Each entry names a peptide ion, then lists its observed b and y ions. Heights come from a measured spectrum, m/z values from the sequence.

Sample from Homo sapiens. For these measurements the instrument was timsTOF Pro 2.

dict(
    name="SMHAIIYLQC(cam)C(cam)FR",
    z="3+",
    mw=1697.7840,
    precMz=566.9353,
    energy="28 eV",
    mz_values=[321.628,322.187,356.139,385.657,408.707,427.176,442.199,482.218,529.279,540.260,642.249,653.344,770.307,816.407,883.391,929.491,1046.455,1057.550],
    intensity_values=[271,159,129,212,54,495,95,410,193,480,646,410,1000,356,195,107,66,134],
    assignment=["y4²⁺","y2","b3","y5²⁺","b7²⁺","b4","y6²⁺","y3","b9²⁺","b5","y4","b6","y5","b7","y6","b8","y7","b9"]
)

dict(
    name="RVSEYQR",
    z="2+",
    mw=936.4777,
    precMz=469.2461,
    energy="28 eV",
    mz_values=[303.178,466.241,472.251,595.283,635.315,682.315,763.373,781.384],
    intensity_values=[622,697,697,630,588,471,504,1000],
    assignment=["y2","y3","b4","y4","b5","y5","b6","y6"]
)

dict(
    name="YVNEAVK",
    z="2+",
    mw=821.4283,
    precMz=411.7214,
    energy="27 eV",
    mz_values=[246.181,263.139,317.218,377.182,446.261,506.225,560.304,577.262,659.372],
    intensity_values=[199,240,399,217,519,279,1000,202,405],
    assignment=["y2","b2","y3","b3","y4","b4","y5","b5","y6"]
)

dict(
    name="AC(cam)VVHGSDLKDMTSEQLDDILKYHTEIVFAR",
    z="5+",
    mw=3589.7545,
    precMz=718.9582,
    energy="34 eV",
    mz_values=[232.075,246.156,331.143,393.224,430.212,492.293,534.269,567.271,568.298,591.782,605.377,632.346,688.888,734.420,745.430,751.342,802.943,826.351,835.467,860.457,879.893,916.999,936.435,939.435,972.526,1045.549,1051.462,1089.066,1135.589,1139.589,1205.110,1313.598,1376.769],
    intensity_values=[333,180,320,367,440,327,720,393,333,573,540,1000,347,533,860,600,833,333,560,440,467,167,547,600,707,333,60,493,160,153,173,260,153],
    assignment=["b2","y2","b3","y3","b4","y4","b10²⁺","b5","y9²⁺","b11²⁺","y5","y10²⁺","y11²⁺","y6","y12²⁺","b14²⁺","y13²⁺","b8","y7","y14²⁺","b16²⁺","y15²⁺","b17²⁺","b9","y8","y17²⁺","b19²⁺","y18²⁺","y9","y19²⁺","y20²⁺","b12","y11"]
)

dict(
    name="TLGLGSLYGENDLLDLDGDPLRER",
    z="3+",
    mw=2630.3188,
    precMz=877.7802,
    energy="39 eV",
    mz_values=[272.160,335.703,385.245,393.217,421.728,442.266,529.298,535.783,593.297,642.382,670.399,706.381,763.894,820.916,842.448,862.467,913.948,995.479,1052.021,1095.537,1124.048,1180.590,1209.101],
    intensity_values=[682,398,462,263,369,309,191,182,614,191,716,352,246,225,356,114,572,297,437,267,1000,331,415],
    assignment=["b3","y5²⁺","b4","y6²⁺","y7²⁺","b5","b6","y9²⁺","y10²⁺","b7","y5","y12²⁺","y13²⁺","y14²⁺","y7","b9","y16²⁺","y17²⁺","y18²⁺","y19²⁺","y20²⁺","y21²⁺","y22²⁺"]
)

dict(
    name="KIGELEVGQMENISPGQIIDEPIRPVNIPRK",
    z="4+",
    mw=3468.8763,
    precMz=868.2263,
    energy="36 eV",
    mz_values=[428.250,659.901,664.829,670.377,717.415,721.371,764.887,769.445,823.515,971.565,1015.081],
    intensity_values=[523,841,1000,589,813,542,486,187,402,561,729],
    assignment=["b4","y11²⁺","b12²⁺","b6","y12²⁺","b13²⁺","b14²⁺","b7","y7","y17²⁺","y18²⁺"]
)